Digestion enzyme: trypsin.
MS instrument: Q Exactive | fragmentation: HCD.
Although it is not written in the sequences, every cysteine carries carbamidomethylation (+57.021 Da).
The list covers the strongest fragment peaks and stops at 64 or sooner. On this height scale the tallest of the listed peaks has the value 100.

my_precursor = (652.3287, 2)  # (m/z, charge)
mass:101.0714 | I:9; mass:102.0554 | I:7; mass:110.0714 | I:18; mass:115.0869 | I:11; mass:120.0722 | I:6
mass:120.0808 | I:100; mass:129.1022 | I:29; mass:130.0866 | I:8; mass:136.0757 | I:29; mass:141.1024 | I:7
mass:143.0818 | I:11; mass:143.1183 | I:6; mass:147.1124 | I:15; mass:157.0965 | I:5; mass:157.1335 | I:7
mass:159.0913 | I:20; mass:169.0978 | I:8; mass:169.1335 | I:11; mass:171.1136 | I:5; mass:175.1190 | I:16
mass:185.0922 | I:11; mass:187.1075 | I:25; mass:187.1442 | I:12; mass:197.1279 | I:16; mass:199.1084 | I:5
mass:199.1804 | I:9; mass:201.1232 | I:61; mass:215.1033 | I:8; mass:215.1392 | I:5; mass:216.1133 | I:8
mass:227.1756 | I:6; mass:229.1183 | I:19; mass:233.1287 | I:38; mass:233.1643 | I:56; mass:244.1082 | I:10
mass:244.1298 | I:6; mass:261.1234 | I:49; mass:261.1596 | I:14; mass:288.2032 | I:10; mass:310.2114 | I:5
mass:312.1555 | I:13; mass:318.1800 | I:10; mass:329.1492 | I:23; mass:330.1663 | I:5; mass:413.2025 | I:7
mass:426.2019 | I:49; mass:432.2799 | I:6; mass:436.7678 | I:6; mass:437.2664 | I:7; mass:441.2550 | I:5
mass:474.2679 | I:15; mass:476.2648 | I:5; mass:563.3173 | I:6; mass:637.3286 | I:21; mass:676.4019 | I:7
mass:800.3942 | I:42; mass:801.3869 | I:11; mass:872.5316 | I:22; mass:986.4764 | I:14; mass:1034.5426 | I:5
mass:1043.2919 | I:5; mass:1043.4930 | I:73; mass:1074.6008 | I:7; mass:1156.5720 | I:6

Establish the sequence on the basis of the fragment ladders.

For precursor m/z 652.3287 and charge 2+: neutral mass 1302.643 Da.

y ladder, starting at 19.018 for water plus a proton, read from the C-terminus:
y1 175.1190: +156.1012 = R
y2 288.2032: +113.0842 = L/I
y(n) 474.2679: +186.0647 = possibly W, or A + D, or E + G (order not shown)
y(n) 637.3286: +163.0607 = Y
y(n) 800.3942: +163.0656 = Y
y(n) 986.4764: +186.0822 = W
y(n) 1043.4930: +57.0166 = G
y(n) 1156.5720: +113.0790 = L/I
Subtracting the last y ion from MH+: 147.08 = F

b ions read from the N-terminal end; the starting point is a proton (1.007):
b2 261.1596: +260.1523 = possibly F + L/I (order not shown)
b3 318.1800: +57.0204 = G

The steps fix FLGWYY[gap 186.0647]LR, where a mass stands for residues that they leave open. Read L as L or I.

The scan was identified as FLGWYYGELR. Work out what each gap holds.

GE accounts for the 186.0647 gap (calc. 186.064).
The peptide's calculated mass is 1302.640 Da.

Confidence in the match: 99%
Matched peaks: E immonium (102.06); F immonium (120.08); Y immonium (136.08); W immonium (159.09); y1 (175.12); a2 (233.16); b2 (261.16); y2 (288.20); b3 (318.18); y4 (474.27); y5 (637.33); y6 (800.39); y7 (986.48); y8 (1043.49); y9 (1156.57)